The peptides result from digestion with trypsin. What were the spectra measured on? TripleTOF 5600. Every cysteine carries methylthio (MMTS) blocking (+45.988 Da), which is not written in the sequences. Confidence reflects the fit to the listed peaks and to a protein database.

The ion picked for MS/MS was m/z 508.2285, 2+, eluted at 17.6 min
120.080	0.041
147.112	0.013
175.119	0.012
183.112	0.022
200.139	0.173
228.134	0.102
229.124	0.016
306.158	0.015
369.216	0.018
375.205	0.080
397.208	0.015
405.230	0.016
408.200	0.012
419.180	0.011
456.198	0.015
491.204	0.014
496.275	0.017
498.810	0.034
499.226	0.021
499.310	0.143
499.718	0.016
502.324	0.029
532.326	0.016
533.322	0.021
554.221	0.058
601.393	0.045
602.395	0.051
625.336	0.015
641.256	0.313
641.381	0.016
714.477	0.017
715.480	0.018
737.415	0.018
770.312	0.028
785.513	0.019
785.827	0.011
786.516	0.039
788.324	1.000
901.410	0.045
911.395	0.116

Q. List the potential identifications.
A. NLFSCVMR
Assignment confidence: 99%

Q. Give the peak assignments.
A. 120.080 F immonium, 175.119 y1+, 200.139 a2+, 228.134 b2+, 306.158 y2+, 375.205 b3+, 405.230 y3+, 499.226 prec-H2O++, 499.718 prec-NH3++, 554.221 y4+, 641.256 y5+, 770.312 y6-H2O+, 788.324 y6+, 901.410 y7+

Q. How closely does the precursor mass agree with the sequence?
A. The calculated m/z is 508.2297, so the error is -2.4 ppm.

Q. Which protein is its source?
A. Deoxyhypusine synthase (DHSc, Q38BX0), residues 222 to 229.

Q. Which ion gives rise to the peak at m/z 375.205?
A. Peak at m/z 375.205, assigned b3+: the first 3 residues (NLF), charge 1+.